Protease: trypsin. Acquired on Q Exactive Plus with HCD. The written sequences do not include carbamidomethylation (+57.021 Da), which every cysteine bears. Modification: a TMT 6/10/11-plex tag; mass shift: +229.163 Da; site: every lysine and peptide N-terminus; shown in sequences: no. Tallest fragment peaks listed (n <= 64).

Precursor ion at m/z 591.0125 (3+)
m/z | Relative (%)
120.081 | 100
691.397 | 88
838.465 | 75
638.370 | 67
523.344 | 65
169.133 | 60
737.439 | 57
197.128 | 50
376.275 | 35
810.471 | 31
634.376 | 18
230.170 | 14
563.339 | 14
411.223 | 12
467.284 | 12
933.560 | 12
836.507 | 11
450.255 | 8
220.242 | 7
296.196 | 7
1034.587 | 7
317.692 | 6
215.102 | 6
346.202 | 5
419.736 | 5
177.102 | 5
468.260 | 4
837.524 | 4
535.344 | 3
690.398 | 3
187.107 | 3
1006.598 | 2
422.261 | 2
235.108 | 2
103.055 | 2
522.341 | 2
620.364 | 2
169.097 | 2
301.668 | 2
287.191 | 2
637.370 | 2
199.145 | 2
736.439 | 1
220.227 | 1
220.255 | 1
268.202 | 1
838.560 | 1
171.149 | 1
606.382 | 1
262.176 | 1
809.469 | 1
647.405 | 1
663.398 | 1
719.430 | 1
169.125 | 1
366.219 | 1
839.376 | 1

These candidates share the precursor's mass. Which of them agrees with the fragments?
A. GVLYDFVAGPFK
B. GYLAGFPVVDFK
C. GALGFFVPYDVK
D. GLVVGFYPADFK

Answer: B
Match counts for b and y ions: 4 for A, 15 for B, 2 for C and 5 for D.

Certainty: firm
What each peak is:
| m/z | ion |
|---|---|
| 376.275 | y1 |
| 523.344 | y2 |
| 262.176 | y2^2 |
| 638.370 | y3 |
| 737.439 | y4 |
| 836.507 | y5 |
| 933.560 | y6 |
| 467.284 | y6^2 |
| 287.191 | b1 |
| 450.255 | b2 |
| 563.339 | b3 |
| 634.376 | b4 |
| 691.397 | b5 |
| 838.465 | b6 |
| 1034.587 | b8 |
| 620.364 | y3-18 |
| 719.430 | y4-18 |
| 422.261 | a2 |
| 535.344 | a3 |
| 606.382 | a4 |
| 663.398 | a5 |
| 810.471 | a6 |
| 1006.598 | a8 |
| 169.133 | int PV-28 |
| 171.149 | int VV-28 |
| 187.107 | int VD-28 |
| 197.128 | int PV |
| 199.145 | int VV |
| 215.102 | int VD |
| 296.196 | int PVV |
| 411.223 | int PVVD |
| 120.081 | imm(F) |
| 230.170 | intact tag |